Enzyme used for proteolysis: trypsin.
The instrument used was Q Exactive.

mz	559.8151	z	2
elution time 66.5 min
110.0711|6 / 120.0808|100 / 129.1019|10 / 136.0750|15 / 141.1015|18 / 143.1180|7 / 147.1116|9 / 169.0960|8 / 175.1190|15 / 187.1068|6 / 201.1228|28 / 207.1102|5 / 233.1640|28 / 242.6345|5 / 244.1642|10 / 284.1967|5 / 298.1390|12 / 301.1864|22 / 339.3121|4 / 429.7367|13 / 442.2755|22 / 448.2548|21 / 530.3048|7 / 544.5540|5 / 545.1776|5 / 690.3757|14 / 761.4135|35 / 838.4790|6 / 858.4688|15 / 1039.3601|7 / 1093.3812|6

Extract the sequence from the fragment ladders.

The precursor at m/z 559.8151, charge 2+, has a neutral mass of 1117.616 Da.

y-ion series, C-terminus onward, starting at 19.018 (water plus a proton):
y1 147.1116: +128.0938 = K
y2 244.1642: +97.0526 = P
y3 301.1864: +57.0222 = G
y4 448.2548: +147.0684 = F
y6 690.3757: +242.1209 = perhaps E + L/I, or K + N, or N + Q (order unknown)
y7 761.4135: +71.0378 = A
y8 858.4688: +97.0553 = P
From the last y ion to the whole peptide (MH+): 260.15 = perhaps F + L/I (order unknown)

These steps get as far as [260.15]PA[242.1209]FGPK, leaving the gaps open.

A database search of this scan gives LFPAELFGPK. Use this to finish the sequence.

Gap 260.15 -> LF (260.152)
Gap 242.1209 -> EL (242.127)
Peptide mass: 1117.617 Da (calculated).

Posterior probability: 0.99
Peaks accounted for:
mz,ion
120.0808,imm. F
761.4135,y7
233.1640,a2
301.1864,y3
448.2548,y4
141.1015,int(PA-CO)
858.4688,y8
690.3757,y6
429.7367,y8(2+)
298.1390,int(PAE)
129.1019,y1-H2O
244.1642,y2
147.1116,y1
169.0960,int(PA)